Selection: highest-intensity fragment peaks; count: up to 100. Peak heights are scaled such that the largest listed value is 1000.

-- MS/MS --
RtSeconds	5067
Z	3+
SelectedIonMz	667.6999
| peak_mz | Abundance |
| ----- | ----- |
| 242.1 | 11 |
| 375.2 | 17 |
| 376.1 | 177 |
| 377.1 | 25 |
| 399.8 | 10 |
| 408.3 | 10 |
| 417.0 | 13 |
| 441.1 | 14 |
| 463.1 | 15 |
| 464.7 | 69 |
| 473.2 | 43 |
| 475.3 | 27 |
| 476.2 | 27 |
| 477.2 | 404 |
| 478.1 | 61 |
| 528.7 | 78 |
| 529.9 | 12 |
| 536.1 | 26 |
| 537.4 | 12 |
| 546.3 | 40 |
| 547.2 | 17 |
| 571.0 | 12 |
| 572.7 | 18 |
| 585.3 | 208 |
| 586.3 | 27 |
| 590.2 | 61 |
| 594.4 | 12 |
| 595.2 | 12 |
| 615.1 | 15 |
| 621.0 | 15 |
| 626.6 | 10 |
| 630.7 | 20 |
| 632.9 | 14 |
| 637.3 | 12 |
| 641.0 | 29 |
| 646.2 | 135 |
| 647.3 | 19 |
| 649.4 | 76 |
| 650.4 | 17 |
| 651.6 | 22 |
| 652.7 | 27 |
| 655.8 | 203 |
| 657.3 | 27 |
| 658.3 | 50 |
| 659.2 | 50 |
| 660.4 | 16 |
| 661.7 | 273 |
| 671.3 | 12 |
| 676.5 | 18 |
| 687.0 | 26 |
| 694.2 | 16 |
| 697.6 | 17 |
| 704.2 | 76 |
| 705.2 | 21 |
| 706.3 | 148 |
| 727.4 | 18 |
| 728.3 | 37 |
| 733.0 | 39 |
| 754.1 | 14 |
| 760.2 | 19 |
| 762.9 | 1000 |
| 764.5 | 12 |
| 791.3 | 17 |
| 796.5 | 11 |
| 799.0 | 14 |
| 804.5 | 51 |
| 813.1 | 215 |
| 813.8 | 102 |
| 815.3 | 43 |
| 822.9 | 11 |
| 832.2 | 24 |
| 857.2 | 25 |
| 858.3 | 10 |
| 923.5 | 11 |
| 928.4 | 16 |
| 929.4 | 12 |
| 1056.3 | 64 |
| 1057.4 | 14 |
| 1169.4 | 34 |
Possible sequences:
1) (tmt)-DWYYAQLQNLTK(tmt) (0.99)
Chemical formula: C88[13C]8H143N19[15N]2O25
Calculated monoisotopic mass: 2000.0773 Da
Precursor mass error: +0.3 ppm
Bonds covered: 7 of 11
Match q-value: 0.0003
Residues the ladder does not order: D1-Y4, A5-Q6
Fragment assignments: y1 = 376.1, y2 = 477.2, y3 = 590.2, y4 = 704.2, y6 2+ = 473.2, b4 = 857.2, b6 = 1056.3, b7 = 1169.4, b7 2+ = 585.3, b8 2+ = 649.4, b9 2+ = 706.3, b10 2+ = 762.9, b11 2+ = 813.1, y5-NH3 = 815.3, y9-NH3 2+ = 646.2, prec-H2O 3+ = 661.7, y1 isotope = 377.1, y2 isotope = 478.1, y4 isotope = 705.2, b4 isotope = 858.3, b6 isotope = 1057.4

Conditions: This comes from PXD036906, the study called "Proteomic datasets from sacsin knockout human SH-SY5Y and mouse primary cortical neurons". The sample was taken from Mus musculus. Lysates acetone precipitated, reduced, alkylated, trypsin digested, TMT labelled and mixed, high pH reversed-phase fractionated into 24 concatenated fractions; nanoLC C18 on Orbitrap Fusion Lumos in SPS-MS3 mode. Proteins were digested with trypsin. Precursor fragmentation: CID. Expect fragment mass errors of up to 0.5 m/z.